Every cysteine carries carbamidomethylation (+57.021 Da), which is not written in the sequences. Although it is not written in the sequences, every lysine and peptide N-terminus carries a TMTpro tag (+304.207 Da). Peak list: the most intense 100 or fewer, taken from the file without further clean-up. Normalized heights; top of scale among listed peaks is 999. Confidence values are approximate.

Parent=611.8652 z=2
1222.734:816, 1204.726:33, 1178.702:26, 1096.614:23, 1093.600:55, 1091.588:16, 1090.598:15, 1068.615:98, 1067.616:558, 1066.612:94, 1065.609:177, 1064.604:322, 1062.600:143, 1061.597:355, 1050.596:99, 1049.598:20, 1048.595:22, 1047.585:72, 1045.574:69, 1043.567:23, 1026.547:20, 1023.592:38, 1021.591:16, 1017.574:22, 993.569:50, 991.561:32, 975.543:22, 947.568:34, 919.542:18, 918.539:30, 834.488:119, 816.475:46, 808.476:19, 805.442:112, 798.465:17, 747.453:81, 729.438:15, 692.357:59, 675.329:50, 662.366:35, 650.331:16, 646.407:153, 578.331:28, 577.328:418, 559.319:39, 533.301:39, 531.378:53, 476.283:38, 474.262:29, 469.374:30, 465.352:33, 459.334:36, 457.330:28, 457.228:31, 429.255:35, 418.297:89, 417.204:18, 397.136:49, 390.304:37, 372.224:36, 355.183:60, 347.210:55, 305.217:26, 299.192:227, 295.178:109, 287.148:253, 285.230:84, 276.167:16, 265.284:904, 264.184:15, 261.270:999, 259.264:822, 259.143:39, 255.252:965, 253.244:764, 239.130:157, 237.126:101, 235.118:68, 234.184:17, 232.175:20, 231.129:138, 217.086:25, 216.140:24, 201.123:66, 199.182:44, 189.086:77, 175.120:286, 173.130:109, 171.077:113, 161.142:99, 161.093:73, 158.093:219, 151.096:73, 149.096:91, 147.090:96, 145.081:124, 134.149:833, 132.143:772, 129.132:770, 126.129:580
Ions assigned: reporter ion (134.149) | p (1222.734) | reporter ion (132.143) | reporter ion (129.132) | reporter ion (126.129) | y5 (577.328) | y1 (175.120) | y1-NH3 (158.093) | b3 (646.407) | b5 (834.488) | y7 (805.442) | b1 (418.297) | b4 (747.453) | y6 (692.357) | b2 (531.378) | y6-NH3 (675.329) | b5-H2O (816.475) | y2-NH3 (259.143) | y5-H2O (559.319) | y4 (476.283) | a1 (390.304) | y3-NH3 (372.224) | b6 (947.568) | y5 isotope (578.331) | y2 (276.167) | b4-H2O (729.438)
Best hit: IIDTSLTR 99%
Formula: C47[13C]7H96N12[15N]2O17
Mass error: -7.8 ppm
Explained intensity: 37%
Bond coverage: 7 of 7
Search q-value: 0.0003
Precursor neutral mass: 1221.716 Da

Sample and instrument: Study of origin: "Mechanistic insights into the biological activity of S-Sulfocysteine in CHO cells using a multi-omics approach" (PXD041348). The origin of the sample is Cricetulus griseus. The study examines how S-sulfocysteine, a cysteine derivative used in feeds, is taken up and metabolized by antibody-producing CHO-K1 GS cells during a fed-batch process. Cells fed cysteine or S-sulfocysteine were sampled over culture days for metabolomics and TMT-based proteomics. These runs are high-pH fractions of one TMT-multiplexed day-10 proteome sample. Conditions of this sample: run type: fraction series; strain: CHO-K1 GS; material: cells; extract: tryptic peptides, high pH reversed-phase fraction; fraction: fraction 3. Protein digestion was performed with trypsin. The instrument used was timsTOF Pro.